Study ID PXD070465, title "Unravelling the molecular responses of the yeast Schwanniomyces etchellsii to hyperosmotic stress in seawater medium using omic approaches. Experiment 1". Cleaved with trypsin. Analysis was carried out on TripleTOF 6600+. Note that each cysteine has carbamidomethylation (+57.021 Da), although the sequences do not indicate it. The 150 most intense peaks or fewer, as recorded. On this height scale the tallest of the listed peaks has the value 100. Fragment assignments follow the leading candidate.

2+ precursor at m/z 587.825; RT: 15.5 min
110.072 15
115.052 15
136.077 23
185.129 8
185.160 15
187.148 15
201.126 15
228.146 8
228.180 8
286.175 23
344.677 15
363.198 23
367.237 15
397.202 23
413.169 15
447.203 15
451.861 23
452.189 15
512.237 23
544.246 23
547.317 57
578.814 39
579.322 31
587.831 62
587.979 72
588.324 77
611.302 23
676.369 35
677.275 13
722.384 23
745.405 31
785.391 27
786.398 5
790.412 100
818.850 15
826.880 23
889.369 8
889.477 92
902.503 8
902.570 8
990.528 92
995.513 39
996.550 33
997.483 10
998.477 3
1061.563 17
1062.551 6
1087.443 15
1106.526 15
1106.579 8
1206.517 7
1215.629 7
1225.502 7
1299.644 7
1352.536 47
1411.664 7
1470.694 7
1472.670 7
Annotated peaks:
ion	m/z
y3+	363.20
y5+	547.32
y6+	676.37
y7+	790.41
y8+	889.48
y9+	990.53
y10+	1061.56
b2+	185.13
b3+	286.18
b4-H2O+	367.24
b6-NH3+	611.30
p-H2O++	578.81
p++	587.83
int. TV	201.13
Candidate sequences: {"LATVNEALSTR": 0.99}
Bond coverage: 7 of 10 | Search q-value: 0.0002 | Measured neutral mass: 1173.635 Da | Order not shown by the fragments: A7-L8, S9-R11